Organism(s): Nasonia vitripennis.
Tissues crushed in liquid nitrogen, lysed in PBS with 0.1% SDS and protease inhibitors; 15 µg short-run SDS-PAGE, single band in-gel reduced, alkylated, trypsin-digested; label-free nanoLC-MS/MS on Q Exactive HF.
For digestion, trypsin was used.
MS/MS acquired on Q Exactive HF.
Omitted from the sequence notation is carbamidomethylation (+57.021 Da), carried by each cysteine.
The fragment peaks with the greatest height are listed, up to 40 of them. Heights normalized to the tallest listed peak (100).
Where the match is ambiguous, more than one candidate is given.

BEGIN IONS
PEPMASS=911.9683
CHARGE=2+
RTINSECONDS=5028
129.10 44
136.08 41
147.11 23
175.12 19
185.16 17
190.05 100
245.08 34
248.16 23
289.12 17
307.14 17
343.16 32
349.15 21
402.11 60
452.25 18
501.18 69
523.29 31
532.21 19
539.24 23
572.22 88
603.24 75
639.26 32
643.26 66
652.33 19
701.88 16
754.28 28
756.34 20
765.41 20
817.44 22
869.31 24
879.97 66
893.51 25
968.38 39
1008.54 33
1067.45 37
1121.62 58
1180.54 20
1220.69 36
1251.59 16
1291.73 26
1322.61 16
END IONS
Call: [+42.0106]-M[+15.9949]VDQAVLDKLEAGFTK [confident, 99%]
Modified residues: acetylation on the N-terminus and oxidation on M1
Molecular formula: C80H131N19O27S
Error: +2.1 ppm
Neutral mass: 1821.922 Da
Stretches of unproven order: D3-Q4, G13-F14
Explained peaks: y1-H2O 129.10, y1 147.11, b1 190.05, y2 248.16, b2 289.12, VDQ internal 343.16, y4 452.25, y5 523.29, b4 532.21, b5-CH4SO 539.24, b5 603.24, y6 652.33, y13-NH3++ 701.88, y7 765.41, y15++ 817.44, prec-CH4SO++ 879.97, y8 893.51, y9 1008.54, y10 1121.62, y11 1220.69, y12 1291.73